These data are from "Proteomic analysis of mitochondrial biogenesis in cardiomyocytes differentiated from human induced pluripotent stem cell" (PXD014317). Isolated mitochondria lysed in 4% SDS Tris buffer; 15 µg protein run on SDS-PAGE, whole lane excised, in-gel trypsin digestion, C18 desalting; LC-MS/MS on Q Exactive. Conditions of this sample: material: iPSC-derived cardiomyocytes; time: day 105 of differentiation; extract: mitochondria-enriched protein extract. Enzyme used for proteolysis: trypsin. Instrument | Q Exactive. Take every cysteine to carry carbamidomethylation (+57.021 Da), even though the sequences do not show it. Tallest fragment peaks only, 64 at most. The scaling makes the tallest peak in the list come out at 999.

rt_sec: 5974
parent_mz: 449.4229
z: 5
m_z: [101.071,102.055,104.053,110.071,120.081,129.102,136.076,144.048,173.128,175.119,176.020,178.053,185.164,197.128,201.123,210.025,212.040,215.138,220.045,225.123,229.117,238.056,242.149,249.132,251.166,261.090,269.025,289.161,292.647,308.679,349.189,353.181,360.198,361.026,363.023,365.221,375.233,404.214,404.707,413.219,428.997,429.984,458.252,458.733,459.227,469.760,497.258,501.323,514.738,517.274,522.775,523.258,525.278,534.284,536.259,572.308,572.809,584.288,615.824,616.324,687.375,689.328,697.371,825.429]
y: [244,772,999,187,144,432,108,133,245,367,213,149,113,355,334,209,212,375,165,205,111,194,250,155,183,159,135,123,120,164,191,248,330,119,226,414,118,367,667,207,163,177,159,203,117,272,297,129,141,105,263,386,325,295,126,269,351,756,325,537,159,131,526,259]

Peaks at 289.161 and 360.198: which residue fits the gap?
Taking the difference yields 71.037, in agreement with alanine (A), residue mass 71.037.

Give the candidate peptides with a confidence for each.
KKMEGDLNEMEIQLSHANR - secure, 99%

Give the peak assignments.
{"imm. Q": 101.07, "imm. E": 102.06, "imm. M": 104.05, "imm. H": 110.07, "b2(2+)": 129.10, "int(LS-CO)": 173.13, "y1": 175.12, "int(LS)": 201.12, "int(DL)": 229.12, "int(IQ)": 242.15, "y4(2+)": 249.13, "int(ME)": 261.09, "y2": 289.16, "y5(2+)": 292.65, "y6(2+)": 349.19, "y3": 360.20, "y7-H2O(2+)": 404.21, "y7-NH3(2+)": 404.71, "y7(2+)": 413.22, "b8(2+)": 458.73, "y8(2+)": 469.76, "y4": 497.26, "b9-NH3(2+)": 514.74, "b4": 517.27, "y9-H2O(2+)": 525.28, "y9(2+)": 534.28, "y5": 584.29, "b6": 689.33, "y6": 697.37, "y7": 825.43}